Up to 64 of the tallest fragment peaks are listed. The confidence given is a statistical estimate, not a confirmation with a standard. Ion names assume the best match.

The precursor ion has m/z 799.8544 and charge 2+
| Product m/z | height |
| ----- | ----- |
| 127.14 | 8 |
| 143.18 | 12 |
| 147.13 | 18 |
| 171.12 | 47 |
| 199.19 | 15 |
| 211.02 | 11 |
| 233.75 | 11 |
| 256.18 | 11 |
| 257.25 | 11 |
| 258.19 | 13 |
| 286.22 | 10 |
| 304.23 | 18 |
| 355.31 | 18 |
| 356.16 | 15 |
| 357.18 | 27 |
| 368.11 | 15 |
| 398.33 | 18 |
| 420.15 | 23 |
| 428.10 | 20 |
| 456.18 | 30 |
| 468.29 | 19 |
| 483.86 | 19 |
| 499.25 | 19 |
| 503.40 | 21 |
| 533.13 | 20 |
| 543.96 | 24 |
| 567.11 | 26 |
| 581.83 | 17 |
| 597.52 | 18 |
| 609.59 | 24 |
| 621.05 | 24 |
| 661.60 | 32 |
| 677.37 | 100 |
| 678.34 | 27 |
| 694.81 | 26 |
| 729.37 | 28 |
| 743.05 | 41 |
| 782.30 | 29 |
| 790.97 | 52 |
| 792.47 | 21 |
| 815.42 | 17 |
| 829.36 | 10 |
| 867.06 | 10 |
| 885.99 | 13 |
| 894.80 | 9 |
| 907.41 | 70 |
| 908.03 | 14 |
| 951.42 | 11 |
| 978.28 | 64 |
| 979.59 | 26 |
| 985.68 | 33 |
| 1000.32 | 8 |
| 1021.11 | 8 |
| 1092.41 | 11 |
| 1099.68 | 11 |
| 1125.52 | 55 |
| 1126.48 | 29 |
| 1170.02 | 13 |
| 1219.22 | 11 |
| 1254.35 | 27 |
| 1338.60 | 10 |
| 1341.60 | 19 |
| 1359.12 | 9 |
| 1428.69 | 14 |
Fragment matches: y(1) at 147.13; y(4) at 420.15; y(6) at 677.37; y(7) at 792.47; y(8) at 907.41; y(9) at 978.28; y(10) at 1125.52; y(11) at 1254.35; y(12) at 1341.60; y(13) at 1428.69; b(2) at 171.12; b(3) at 258.19; b(6) at 621.05; b(5)-18 at 456.18; a(2) at 143.18; prec-18^2+ at 790.97; y(6) 13C at 678.34; y(10) 13C at 1126.48
What it could be:
1) VASSEFADDPC[Carbamidomethyl]SSVK (prob. 0.99)
Formula: C66H103N17O27S; Theoretical neutral mass: 1597.6930 Da; Mass error: +0.8 ppm; Share of listed intensity explained: 45%; Taxon: Danio rerio; Order not fixed by the main ion series: V1-A2, P10-C11, S12-V14

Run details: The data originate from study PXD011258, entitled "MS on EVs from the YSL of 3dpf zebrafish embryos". The specimen is from Danio rerio. The study characterises extracellular vesicles (exosomes) in zebrafish using CD63-pHluorin as a marker. EVs from cultured zebrafish fibroblasts were profiled first. Then EVs from dissociated 3 dpf embryos expressing CD63-pHluorin in the yolk syncytial layer were enriched by GFP-trap and compared with a background pull-down from non-expressing control embryos. Sample details: material: extracellular vesicles. The sample was digested using trypsin. Which instrument and fragmentation? LTQ Orbitrap and HCD. Fragment tolerance: 0.5 m/z.